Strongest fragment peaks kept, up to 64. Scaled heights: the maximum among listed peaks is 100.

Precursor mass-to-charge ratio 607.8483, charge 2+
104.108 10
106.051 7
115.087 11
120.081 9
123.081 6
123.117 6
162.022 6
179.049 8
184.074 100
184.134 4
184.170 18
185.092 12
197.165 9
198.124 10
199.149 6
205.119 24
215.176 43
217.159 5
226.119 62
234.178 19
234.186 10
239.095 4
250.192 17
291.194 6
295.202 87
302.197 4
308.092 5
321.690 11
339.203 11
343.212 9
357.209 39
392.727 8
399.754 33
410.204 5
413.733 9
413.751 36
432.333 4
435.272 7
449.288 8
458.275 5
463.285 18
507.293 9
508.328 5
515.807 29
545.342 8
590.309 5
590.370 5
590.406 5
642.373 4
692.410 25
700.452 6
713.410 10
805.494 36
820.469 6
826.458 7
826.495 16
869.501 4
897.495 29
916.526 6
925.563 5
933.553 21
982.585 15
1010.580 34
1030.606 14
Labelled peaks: [(106.051, "y_1"), (205.119, "y_2"), (545.342, "y_5"), (692.410, "y_6"), (805.494, "y_7"), (933.553, "y_8"), (1030.606, "y_9"), (515.807, "y_9++"), (185.092, "b_2"), (410.204, "b_4"), (826.458, "b_7"), (413.733, "b_7++"), (897.495, "b_8"), (1010.580, "b_9"), (916.526, "y_8-NH3"), (458.275, "y_8-H2O++"), (507.293, "y_9-NH3++"), (869.501, "a_8"), (982.585, "a_9"), (339.203, "internal PQL"), (642.373, "internal PQLFR"), (713.410, "internal PQLFRA"), (120.081, "imm. F")]
Call: (ac)-AAPQLFRALVS [99%]
PTMs: acetylation on the N-terminus | Theoretical neutral mass: 1213.6819 Da | Error: +0.1 ppm | Explained intensity: 33% | Source protein: 3-mercaptopyruvate sulfurtransferase (Mpst, Q99J99) | Observed mass: 1213.682 Da

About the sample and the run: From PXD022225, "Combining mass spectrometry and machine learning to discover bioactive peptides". The material is from Mus musculus. No protease was added before measurement. For these spectra the fragmentation method was HCD.